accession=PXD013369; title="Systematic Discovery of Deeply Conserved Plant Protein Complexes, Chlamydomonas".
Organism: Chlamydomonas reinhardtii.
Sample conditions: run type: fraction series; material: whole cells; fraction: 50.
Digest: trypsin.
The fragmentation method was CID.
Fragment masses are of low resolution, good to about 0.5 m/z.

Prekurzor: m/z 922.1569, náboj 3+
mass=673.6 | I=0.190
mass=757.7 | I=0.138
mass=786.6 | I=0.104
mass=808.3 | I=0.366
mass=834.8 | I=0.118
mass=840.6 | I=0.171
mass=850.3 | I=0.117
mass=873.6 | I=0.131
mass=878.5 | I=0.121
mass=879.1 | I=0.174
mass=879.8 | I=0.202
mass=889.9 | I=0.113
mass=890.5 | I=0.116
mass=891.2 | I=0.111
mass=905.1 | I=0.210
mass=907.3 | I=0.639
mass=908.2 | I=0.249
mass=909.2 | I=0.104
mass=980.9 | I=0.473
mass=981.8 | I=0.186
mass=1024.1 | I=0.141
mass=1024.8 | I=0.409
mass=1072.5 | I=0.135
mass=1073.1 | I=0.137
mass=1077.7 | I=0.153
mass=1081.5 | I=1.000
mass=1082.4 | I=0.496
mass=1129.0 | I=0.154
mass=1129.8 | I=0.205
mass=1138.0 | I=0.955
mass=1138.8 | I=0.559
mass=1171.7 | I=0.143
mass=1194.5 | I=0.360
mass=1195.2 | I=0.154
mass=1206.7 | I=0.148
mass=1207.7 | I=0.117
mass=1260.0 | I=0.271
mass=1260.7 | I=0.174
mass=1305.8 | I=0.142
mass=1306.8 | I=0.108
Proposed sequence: VFMIINSFGGSVGNGITVHDALQFIK, probable
Modifications: none
Formula: C127H198N32O35S
Calculated monoisotopic mass: 2763.4418 Da
Error: +2.6 ppm
Share of listed intensity explained: 41%
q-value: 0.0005
From protein: ATP-dependent Clp protease proteolytic subunit (clpP, P42380)
Measured neutral mass: 2763.449 Da
Fragment ions:
mz,ion
850.3,y16++
878.5,y17++
907.3,y18++
980.9,y19++
1081.5,y21++
1138.0,y22++
1171.7,y10
1194.5,y23++
1260.0,y24++